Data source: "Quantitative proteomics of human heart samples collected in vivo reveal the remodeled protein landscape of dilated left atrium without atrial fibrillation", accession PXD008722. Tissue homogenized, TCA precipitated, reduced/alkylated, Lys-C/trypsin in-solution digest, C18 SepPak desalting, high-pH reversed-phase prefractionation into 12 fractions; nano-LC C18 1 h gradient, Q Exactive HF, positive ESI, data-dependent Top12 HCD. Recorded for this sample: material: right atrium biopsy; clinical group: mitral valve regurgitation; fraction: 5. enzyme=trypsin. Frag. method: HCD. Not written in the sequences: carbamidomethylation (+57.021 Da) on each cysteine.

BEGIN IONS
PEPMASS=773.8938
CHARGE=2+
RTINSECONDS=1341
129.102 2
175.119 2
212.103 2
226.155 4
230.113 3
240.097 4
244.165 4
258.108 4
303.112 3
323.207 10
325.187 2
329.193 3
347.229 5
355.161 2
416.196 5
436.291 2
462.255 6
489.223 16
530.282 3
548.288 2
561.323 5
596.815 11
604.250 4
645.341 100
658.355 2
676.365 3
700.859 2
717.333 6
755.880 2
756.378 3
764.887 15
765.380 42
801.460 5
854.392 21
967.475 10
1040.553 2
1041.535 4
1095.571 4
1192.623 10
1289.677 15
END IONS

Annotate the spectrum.
mz,ion
175.119,y1
329.193,y3
489.223,y4
604.250,y5
717.333,y6
854.392,y7
967.475,y8
1095.571,y9
548.288,y9 2+
1192.623,y10
596.815,y10 2+
1289.677,y11
645.341,y11 2+
258.108,b2
355.161,b3
700.859,y12-H2O 2+
240.097,b2-H2O
676.365,b6-NH3
1040.553,b9-H2O
1041.535,b9-NH3
230.113,a2
764.887,precursor-H2O 2+
765.380,precursor-NH3 2+
226.155,int PK
323.207,int PPK
436.291,int PPKI

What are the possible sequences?
- QEPPKIHLDCPGR (99%)

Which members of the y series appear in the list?
y1, y3, y4, y5, y6, y7, y8, y9, y10 and y11.